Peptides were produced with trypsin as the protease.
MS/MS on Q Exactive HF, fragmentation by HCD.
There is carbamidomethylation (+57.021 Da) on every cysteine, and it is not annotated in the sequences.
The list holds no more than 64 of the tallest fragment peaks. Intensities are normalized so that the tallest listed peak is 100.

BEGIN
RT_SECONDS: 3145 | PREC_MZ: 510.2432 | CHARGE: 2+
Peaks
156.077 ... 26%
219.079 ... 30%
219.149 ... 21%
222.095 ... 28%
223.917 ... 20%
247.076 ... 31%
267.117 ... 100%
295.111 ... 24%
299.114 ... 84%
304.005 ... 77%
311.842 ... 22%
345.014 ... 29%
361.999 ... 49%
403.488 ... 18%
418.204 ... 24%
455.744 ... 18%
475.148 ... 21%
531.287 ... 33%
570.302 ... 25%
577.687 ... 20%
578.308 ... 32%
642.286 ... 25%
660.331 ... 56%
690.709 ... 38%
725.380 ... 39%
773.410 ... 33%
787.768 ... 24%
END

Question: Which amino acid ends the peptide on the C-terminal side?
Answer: Arginine, i.e. R.

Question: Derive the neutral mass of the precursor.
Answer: It comes to 1018.472 Da, via (m/z − 1.00728) × 2.

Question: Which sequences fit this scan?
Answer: DMIELDAGR (98%)

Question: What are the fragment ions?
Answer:
219.079: a2
247.076: b2
418.204: y4
531.287: y5
660.331: y6
773.410: y7

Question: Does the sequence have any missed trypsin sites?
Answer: None were missed.

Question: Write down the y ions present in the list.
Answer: y4, y5, y6 and y7.